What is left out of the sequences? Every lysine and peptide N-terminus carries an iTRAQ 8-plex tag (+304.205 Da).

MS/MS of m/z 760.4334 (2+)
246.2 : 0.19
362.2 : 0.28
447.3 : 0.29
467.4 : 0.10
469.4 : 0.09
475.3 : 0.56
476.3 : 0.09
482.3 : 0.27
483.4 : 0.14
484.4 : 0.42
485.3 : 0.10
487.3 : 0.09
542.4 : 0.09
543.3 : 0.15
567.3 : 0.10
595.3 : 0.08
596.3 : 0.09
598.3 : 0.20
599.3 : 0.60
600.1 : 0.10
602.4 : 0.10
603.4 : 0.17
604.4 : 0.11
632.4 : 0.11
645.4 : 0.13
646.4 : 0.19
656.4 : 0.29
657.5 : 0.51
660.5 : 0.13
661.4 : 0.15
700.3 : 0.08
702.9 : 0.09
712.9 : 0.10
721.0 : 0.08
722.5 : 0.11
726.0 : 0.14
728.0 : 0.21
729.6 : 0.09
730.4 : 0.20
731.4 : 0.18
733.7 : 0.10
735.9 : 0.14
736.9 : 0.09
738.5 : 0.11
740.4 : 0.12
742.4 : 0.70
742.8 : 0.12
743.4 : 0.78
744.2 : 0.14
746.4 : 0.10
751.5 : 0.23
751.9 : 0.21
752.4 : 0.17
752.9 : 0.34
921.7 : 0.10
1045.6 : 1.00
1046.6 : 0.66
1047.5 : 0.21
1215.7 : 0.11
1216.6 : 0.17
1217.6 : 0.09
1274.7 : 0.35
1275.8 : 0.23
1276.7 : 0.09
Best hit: GIPHLVTHDAR 80%
Annotated peaks: 246.2 y2, 362.2 b1, 447.3 a2, 475.3 b2, 476.3 b2 M+1, 599.3 y5, 751.5 precursor-H2O^2, 921.7 b6, 1045.6 y9, 1046.6 y9 M+1, 1274.7 b9, 1275.8 b9 M+1

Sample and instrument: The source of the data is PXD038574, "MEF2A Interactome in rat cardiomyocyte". Source species: Rattus norvegicus. Sample details: strain: Sprague Dawley; material: primary neonatal cardiomyocytes; treatment: anti-Flag immunoprecipitation; medium: DMEM/F12 with 10% fetal bovine serum; mixed conditions: 3 Flag-MEF2A transfected and 3 non-transfected control IPs. Digestion was done with trypsin. Which instrument and fragmentation? Orbitrap Fusion and CID. Expect fragment mass errors of up to 0.5 m/z.